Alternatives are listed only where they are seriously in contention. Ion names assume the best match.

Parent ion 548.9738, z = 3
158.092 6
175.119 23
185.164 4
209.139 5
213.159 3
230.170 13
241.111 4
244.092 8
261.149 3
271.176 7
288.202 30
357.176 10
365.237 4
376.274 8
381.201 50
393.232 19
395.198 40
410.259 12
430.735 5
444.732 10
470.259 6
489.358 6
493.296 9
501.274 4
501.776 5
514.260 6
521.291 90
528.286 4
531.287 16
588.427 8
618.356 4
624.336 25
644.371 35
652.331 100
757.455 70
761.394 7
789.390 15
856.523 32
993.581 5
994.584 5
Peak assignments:
y1+ 175.119
y2+ 288.202
y4+ 531.287
y5+ 644.371
y6+ 757.455
y7+ 856.523
y8+ 993.581
b1+ 393.232
b2+ 521.291
b3+ 652.331
b4+ 789.390
b4++ 395.198
b5++ 444.732
b6++ 501.274
y1-NH3+ 158.092
y2-NH3+ 271.176
y4-NH3+ 514.260
a1+ 365.237
a2+ 493.296
a3+ 624.336
a4+ 761.394
int. VL-CO 185.164
int. VL 213.159
int. NE 244.092
int. LNE 357.176
int. LLNE 470.259
cleaved tag 230.170
b6++ iso1 501.776
y8+ iso1 994.584
Matches:
1. [TMT6plex]-YQMHVLLNELR (confidence 99%)
Mass error: -1.5 ppm | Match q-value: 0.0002 | Measured neutral mass: 1643.900 Da | Residues whose order the peaks leave open: N8-E9

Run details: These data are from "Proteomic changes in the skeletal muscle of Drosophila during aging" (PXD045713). The sample is from Drosophila melanogaster. The sample: run type: fraction series; strain: w1118; material: thorax (skeletal muscle), male; mixed conditions: age 1 week and 8 weeks; fraction: 5. Digestion was done with trypsin. The mass spectrometer used was Orbitrap Fusion, with HCD as the fragmentation method.